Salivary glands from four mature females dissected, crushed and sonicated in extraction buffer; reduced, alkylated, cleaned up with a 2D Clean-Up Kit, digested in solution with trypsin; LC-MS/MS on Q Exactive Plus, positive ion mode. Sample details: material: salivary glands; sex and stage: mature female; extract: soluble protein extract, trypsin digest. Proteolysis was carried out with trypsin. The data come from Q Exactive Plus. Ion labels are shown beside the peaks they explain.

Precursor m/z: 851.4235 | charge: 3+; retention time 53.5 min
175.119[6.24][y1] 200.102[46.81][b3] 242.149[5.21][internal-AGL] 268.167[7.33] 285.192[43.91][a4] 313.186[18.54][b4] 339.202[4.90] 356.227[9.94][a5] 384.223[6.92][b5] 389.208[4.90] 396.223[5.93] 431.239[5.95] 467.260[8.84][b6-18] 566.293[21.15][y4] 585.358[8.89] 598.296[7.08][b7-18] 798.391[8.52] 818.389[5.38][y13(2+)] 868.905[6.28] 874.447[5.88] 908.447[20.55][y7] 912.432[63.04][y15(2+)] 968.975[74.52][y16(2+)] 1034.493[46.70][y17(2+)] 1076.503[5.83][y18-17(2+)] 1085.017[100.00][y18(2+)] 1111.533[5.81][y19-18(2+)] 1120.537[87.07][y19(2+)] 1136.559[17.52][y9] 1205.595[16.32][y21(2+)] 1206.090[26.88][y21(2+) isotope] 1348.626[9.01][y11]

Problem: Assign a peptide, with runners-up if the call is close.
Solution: AAGLATMISTMRPDIDNIDEYVR
ID confidence: 99%

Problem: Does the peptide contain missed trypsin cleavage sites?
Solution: No missed sites.

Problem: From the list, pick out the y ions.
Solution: y1, y4, y7, y9, y11, y13, y15, y16, y17, y18, y19 and y21.

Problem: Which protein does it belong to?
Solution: TOG domain-containing protein (NEZAVI_LOCUS6526, A0A9P0MII8), residues 606 to 628.

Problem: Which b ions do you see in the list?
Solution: b3, b4 and b5.